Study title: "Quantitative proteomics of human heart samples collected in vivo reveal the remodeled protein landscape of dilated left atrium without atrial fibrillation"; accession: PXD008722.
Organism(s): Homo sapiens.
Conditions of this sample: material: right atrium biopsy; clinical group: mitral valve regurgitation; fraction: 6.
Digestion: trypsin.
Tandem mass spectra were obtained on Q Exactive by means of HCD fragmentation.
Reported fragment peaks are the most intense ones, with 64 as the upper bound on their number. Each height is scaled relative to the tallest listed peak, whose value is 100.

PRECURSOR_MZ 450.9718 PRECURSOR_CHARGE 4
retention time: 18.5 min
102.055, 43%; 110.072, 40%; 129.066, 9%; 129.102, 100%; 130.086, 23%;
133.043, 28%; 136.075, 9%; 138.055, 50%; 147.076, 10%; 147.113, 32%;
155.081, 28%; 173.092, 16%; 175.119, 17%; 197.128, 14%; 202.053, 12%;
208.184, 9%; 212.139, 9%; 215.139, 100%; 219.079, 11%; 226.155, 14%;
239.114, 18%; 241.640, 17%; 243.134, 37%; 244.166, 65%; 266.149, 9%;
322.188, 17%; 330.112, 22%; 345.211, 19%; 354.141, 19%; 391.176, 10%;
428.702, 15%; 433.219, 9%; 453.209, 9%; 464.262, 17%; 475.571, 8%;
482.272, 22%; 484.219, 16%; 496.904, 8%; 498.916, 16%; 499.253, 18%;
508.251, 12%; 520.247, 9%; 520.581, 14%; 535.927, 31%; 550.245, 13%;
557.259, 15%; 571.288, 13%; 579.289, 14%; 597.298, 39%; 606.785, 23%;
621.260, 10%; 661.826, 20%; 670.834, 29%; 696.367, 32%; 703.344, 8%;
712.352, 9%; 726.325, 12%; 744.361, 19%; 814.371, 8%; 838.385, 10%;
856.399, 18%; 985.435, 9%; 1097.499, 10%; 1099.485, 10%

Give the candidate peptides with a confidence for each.
LEAM[Oxidation]KLNEC[Carbamidomethyl]VDHTPK (secure)

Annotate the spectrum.
129.102 -> y(1)-H2O, 215.139 -> a(2), 244.166 -> y(2), 102.055 -> imm. E, 110.072 -> imm. H, 597.298 -> y(5), 243.134 -> b(2), 696.367 -> y(6), 147.113 -> y(1), 670.834 -> y(11)^2, 133.043 -> imm. C(cam), 606.785 -> y(10)^2, 130.086 -> y(1)-NH3, 482.272 -> y(4), 661.826 -> y(11)-H2O^2, 354.141 -> int(DHT), 345.211 -> y(3), 239.114 -> int(HT), 856.399 -> y(7), 241.640 -> y(4)^2, 464.262 -> y(4)-H2O, 484.219 -> y(8)-H2O^2, 428.702 -> y(7)^2, 579.289 -> y(5)-H2O, 226.155 -> y(2)-H2O, 520.581 -> y(13)^3+i, 571.288 -> b(5)-H2O, 550.245 -> y(9)^2, 219.079 -> int(AM[Oxidation]), 1099.485 -> y(9), 838.385 -> y(7)-H2O, 453.209 -> int(VDHT), 985.435 -> y(8), 520.247 -> y(13)^3

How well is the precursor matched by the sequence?
Error in ppm: +1.9 (calculated m/z 450.9709).